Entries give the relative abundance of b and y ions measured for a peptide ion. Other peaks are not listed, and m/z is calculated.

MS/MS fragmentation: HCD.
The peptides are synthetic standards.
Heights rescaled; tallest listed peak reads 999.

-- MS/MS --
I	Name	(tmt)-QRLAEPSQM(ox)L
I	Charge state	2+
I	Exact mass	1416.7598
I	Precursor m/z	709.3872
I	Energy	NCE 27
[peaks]
279.1373[380] [y2]
358.2288[90] [b1]
407.1959[70] [y3]
414.2505[270] [b5^2+]
462.7769[70] [b6^2+]
494.2279[20] [y4]
506.2929[90] [b7^2+]
514.3299[60] [b2]
570.3221[629] [b8^2+]
591.2807[819] [y5]
627.4139[50] [b3]
643.8398[999] [b9^2+]
698.4510[130] [b4]
720.3232[60] [y6]
827.4937[609] [b5]
1011.5784[70] [b7]
1060.5455[20] [y9]
1139.6371[110] [b8]

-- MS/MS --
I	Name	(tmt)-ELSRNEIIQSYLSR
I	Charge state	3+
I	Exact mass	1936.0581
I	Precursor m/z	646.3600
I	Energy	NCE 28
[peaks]
175.1190[783] [y1]
262.1510[149] [y2]
358.2186[621] [b4^2+]
359.2128[310] [b1]
375.2350[95] [y3]
415.2401[257] [b5^2+]
472.2969[81] [b2]
479.7614[999] [b6^2+]
536.3034[405] [b7^2+]
538.2984[149] [y4]
559.3289[108] [b3]
592.8455[432] [b8^2+]
625.3304[459] [y5]
656.8748[419] [b9^2+]
700.3907[419] [b10^2+]
733.3915[95] [y12^2+]
753.3890[526] [y6]
781.9224[432] [b11^2+]
789.9335[189] [y13^2+]
838.4645[283] [b12^2+]
866.4730[391] [y7]
881.9805[243] [b13^2+]
979.5571[270] [y8]
1108.5997[95] [y9]
1222.6426[95] [y10]

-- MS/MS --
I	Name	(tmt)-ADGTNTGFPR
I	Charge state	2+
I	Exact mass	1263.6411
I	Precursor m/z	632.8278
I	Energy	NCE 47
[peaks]
175.1190[804] [y1]
272.1717[901] [y2]
301.2073[512] [b1]
416.2343[999] [b2]
419.2401[122] [y3]
473.2557[341] [b3]
476.2616[244] [y4]
574.3034[487] [b4]
577.3093[97] [y5]
688.3463[560] [b5]
691.3522[73] [y6]
789.3940[195] [b6]
792.3999[24] [y7]
846.4155[366] [b7]
849.4213[634] [y8]
964.4483[73] [y9]
993.4839[24] [b8]

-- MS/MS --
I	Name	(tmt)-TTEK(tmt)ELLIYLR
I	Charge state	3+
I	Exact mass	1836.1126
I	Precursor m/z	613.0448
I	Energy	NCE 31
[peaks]
175.1190[470] [y1]
288.2030[10] [y2]
331.2179[70] [b1]
451.2664[40] [y3]
459.7867[50] [b4^2+]
524.3080[330] [b5^2+]
561.3082[80] [b3]
564.3504[50] [y4]
580.8500[340] [b6^2+]
637.3920[789] [b7^2+]
638.9131[250] [y8^2+]
677.4344[70] [y5]
693.9341[999] [b8^2+]
703.4344[40] [y9^2+]
753.9583[260] [y10^2+]
775.4657[749] [b9^2+]
790.5186[100] [y6]
832.0078[360] [b10^2+]
919.5612[40] [y7]

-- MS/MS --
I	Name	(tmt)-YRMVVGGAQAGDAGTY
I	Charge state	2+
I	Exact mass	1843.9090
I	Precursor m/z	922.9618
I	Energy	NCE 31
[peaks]
182.0812[70] [y1]
283.1288[70] [y2]
340.1503[20] [y3]
393.2336[10] [b1]
532.2996[30] [b8^2+]
549.3347[20] [b2]
583.2358[10] [y6]
596.3289[170] [b9^2+]
631.8475[110] [b10^2+]
654.2729[10] [y7]
660.3582[70] [b11^2+]
680.3751[10] [b3]
717.8717[999] [b12^2+]
753.3903[180] [b13^2+]
779.4435[40] [b4]
781.9010[220] [b14^2+]
832.4248[110] [b15^2+]
878.5120[60] [b5]
935.5334[10] [b6]
992.5549[20] [b7]
1063.5920[30] [b8]
1191.6506[40] [b9]
1262.6877[20] [b10]
1434.7361[20] [b12]

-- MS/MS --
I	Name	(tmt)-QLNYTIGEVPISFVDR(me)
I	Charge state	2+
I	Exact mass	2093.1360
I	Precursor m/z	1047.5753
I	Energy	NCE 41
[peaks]
189.1346[869] [y1]
304.1616[40] [y2]
358.2288[999] [b1]
403.2299[20] [y3]
471.3128[280] [b2]
550.2984[30] [y4]
585.3558[350] [b3]
637.3304[40] [y5]
748.4191[140] [b4]
750.4145[30] [y6]
847.4672[60] [y7]
849.4668[170] [b5]
946.5356[50] [y8]
962.5508[30] [b6]
1019.5723[40] [b7]
1132.5997[60] [y10]
1148.6149[70] [b8]
1245.6837[20] [y11]
1247.6833[40] [b9]

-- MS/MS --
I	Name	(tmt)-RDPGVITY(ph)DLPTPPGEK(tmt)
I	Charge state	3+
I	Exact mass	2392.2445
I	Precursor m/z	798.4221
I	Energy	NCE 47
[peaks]
251.1528[100] [b2^2+]
328.1899[180] [b4^2+]
330.1999[410] [y4^2+]
376.2757[450] [y1]
377.7241[230] [b5^2+]
378.7263[290] [y5^2+]
386.2713[210] [b1]
434.2661[180] [b6^2+]
484.7899[150] [b7^2+]
501.2982[440] [b2]
505.3183[160] [y2]
562.3398[659] [y3]
606.3048[70] [b8^2+]
655.3725[80] [b4]
659.3926[999] [y4]
663.8182[260] [b9^2+]
754.4409[180] [b5]
756.4453[460] [y5]
857.4930[30] [y6]
867.5250[60] [b6]
954.5458[20] [y7]
1211.6023[10] [b8]
1326.6293[90] [b9]